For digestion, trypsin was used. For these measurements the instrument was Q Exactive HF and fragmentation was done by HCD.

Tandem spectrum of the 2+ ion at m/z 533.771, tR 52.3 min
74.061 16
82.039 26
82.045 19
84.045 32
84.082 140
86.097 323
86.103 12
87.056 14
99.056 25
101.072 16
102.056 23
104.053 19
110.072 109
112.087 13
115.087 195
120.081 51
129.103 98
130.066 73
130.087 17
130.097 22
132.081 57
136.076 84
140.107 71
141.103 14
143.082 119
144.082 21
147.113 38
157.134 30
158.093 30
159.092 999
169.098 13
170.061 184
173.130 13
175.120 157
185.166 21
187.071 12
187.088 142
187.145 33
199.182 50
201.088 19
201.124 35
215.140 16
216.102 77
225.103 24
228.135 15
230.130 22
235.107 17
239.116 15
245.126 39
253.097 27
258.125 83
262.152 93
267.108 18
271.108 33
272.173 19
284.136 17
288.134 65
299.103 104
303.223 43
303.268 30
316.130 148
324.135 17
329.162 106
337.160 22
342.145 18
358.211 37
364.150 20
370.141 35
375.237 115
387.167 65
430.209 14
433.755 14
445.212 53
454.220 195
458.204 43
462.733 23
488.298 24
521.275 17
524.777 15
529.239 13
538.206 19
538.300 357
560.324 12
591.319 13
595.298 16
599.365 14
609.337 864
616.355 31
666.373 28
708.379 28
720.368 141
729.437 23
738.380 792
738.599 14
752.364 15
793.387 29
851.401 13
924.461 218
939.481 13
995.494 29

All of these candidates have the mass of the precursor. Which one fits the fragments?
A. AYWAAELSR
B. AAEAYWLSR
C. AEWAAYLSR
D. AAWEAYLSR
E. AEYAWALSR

Chosen: D (AAWEAYLSR).

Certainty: very strong
Interpreted peaks:
84.045  immonium E-H2O
86.097  immonium L/I
102.056  immonium E
112.087  immonium R-NH3
115.087  a2
136.076  immonium Y
143.082  b2
158.093  y1-NH3
159.092  immonium W
173.130  int(LS-CO)
175.120  y1
201.088  int(EA)
201.124  int(LS)
230.130  int(AW-CO)
235.107  int(AY)
245.126  y2-NH3
258.125  int(AW)
262.152  y2
288.134  int(WE-CO)
316.130  int(WE)
329.162  b3
358.211  y3-NH3
364.150  int(EAY)
375.237  y3
387.167  int(AWE)
430.209  a4
454.220  y7-NH3++
458.204  b4
462.733  y7++
521.275  y4-NH3
529.239  b5
538.300  y4
609.337  y5
720.368  y6-H2O
738.380  y6
924.461  y7
995.494  y8